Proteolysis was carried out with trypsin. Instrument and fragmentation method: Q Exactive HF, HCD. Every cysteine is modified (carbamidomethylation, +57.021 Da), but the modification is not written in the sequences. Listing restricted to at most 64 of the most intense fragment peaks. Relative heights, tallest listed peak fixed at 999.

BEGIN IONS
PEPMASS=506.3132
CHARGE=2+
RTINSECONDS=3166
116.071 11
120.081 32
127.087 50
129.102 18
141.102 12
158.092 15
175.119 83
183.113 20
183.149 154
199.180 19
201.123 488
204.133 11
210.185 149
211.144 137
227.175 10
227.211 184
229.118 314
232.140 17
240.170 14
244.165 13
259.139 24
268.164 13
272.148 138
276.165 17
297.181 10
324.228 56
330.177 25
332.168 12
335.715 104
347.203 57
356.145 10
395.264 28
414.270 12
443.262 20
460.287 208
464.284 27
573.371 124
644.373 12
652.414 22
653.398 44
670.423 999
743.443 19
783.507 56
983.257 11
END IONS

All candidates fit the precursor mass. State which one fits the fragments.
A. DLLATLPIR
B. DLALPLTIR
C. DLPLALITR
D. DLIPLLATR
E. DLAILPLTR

D fits best.

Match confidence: 99%
Annotation: 175.119 is y(1) +R; 276.165 is y(2) +T; 347.203 is y(3) +A; 460.287 is y(4) +L; 573.371 is y(5) +L; 670.423 is y(6) +P; 335.715 is y(6) 2+; 783.507 is y(7) +I; 229.118 is b(2) +DL; 158.092 is y(1)-NH3; 259.139 is y(2)-NH3; 330.177 is y(3)-NH3; 443.262 is y(4)-NH3; 652.414 is y(6)-H2O; 653.398 is y(6)-NH3; 201.123 is a(2); 183.149 is internal IP-CO; 199.180 is internal LI-CO; 211.144 is internal IP; 227.175 is internal LI; 324.228 is internal LIP; 395.264 is internal PLLA